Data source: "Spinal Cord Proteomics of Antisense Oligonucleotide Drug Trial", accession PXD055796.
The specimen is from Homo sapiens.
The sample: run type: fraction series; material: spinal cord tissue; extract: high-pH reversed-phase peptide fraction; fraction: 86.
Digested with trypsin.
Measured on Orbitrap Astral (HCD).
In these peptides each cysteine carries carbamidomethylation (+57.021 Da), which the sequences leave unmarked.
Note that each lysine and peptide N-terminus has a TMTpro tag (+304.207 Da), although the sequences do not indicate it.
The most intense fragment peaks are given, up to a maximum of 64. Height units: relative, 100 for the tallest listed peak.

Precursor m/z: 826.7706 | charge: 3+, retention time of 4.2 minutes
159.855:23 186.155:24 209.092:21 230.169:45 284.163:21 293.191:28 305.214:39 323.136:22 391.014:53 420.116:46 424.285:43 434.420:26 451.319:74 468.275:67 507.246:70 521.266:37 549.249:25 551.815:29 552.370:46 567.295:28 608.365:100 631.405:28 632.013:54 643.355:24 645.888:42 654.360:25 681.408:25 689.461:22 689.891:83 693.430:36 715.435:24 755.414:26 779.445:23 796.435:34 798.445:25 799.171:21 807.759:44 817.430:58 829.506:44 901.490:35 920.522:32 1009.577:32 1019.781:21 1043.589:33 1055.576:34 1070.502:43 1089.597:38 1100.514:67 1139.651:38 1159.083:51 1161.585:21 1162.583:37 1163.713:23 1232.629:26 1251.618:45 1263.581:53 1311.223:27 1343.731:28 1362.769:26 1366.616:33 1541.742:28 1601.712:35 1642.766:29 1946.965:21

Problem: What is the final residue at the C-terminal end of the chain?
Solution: K = lysine.

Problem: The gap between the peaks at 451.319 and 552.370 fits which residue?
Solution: A gap of 101.051 fits threonine (T), residue mass 101.048.

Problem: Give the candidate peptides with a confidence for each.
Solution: KSDYLYSCGDETK
Certainty: 99%

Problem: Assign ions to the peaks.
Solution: 608.365 (b(5)²⁺); 689.891 (b(6)²⁺); 451.319 (y(1)); 507.246 (y(6)²⁺); 1100.514 (y(7)); 1263.581 (y(8)); 420.116 (SCGD internal); 552.370 (y(2)); 305.214 (cleaved tag); 796.435 (y(4)); 551.815 (b(4)²⁺); 681.408 (y(3))

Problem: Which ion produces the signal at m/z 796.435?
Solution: The annotation at m/z 796.435 is y(4), which stands for the last 4 residues (DETK), charge 1+.

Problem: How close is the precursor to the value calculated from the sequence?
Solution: Since the calculated m/z is 826.7716, the error works out to -1.2 ppm.

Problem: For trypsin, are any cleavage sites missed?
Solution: missed=1; after K1.